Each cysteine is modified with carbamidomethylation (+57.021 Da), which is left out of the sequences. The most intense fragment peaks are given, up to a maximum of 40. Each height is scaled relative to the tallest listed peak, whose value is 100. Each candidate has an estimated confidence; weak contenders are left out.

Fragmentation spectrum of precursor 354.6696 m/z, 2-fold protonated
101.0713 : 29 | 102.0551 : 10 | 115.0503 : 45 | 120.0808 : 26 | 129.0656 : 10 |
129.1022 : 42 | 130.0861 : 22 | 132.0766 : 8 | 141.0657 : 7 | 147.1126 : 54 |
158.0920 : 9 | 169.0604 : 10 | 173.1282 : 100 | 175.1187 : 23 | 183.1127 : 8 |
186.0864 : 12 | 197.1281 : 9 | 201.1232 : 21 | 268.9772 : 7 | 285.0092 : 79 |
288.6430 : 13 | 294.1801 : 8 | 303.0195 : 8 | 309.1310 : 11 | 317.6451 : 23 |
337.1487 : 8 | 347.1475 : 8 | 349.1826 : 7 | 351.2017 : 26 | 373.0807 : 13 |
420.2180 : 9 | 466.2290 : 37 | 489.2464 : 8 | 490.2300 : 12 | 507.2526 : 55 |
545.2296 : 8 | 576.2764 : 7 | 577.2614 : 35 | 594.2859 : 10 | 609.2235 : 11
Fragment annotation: 147.1126 y1; 294.1801 y2; 351.2017 y3; 466.2290 y4; 594.2859 y5; 115.0503 b2; 129.1022 y1-H2O; 130.0861 y1-NH3; 576.2764 y5-H2O; 577.2614 y5-NH3; 288.6430 y5-H2O^2+; 317.6451 y6-NH3^2+; 101.0713 immonium Q; 120.0808 immonium F
Possible peptides:
1) GGQDGFK (confidence 0.99)
PTMs: none
Share of listed intensity explained: 44%
Cleavages seen: 5 of 6
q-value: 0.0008
Protein match: 33 kDa subunit of oxygen evolving system of photosystem II (AXG93_4295s1910, A0A176WD99)
Protein positions: 116-122
Observed mass: 707.325 Da

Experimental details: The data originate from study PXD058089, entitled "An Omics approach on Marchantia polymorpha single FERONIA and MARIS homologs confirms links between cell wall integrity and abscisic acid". The analysed material came from Marchantia polymorpha. Recorded for this sample: run type: fraction series; material: thallus with rhizoids; pooled conditions: Tak-1, Tak-2, Mpfer-1, Mpmri-1; extract: strong cation exchange fractionation; fraction: SCX fraction 5. The sample was digested using trypsin. Acquired on Q Exactive Plus with HCD.